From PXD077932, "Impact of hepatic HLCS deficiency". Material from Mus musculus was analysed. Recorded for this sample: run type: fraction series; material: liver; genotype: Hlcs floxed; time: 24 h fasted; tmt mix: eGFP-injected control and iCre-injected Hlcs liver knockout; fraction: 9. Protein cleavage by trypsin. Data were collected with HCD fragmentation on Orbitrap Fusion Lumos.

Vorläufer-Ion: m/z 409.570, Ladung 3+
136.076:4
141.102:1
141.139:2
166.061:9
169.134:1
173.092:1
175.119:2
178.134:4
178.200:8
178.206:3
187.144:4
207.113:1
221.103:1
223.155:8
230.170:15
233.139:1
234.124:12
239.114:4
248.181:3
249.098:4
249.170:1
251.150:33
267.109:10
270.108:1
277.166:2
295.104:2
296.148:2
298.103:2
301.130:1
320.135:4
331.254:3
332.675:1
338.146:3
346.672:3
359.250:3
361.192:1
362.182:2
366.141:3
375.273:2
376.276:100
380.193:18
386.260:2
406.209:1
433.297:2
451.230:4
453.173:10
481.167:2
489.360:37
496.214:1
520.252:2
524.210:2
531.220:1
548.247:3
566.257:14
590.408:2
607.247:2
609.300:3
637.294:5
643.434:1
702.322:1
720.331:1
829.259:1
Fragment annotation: 173.09 -> internal AT, 223.16 -> a2, 230.17 -> intact tag, 233.14 -> b2-H2O, 239.11 -> internal HE-CO, 249.10 -> internal HE-H2O, 251.15 -> b2, 267.11 -> internal HE, 320.14 -> internal HEA-H2O, 338.15 -> internal HEA, 359.25 -> y1-NH3, 362.18 -> b3-H2O, 376.28 -> y1, 380.19 -> b3, 451.23 -> b4, 453.17 -> internal HEAD, 489.36 -> y2, 548.25 -> b5-H2O, 566.26 -> b5, 590.41 -> y3, 609.30 -> a6, 637.29 -> b6, 643.43 -> y4-H2O, 720.33 -> b7-H2O
Plausible peptides:
#1 LHEADATLK(tmt)	99%
Formula: C51[13C]4H92N13[15N]O17 | Matched intensity: 75% | Bond coverage: 7 of 8 | Protein: Golgin subfamily A member 5 (Golga5, Q9QYE6) | Taxon: Mus musculus | Precursor neutral mass: 1225.688 Da | Order not fixed by the main ion series: L1-H2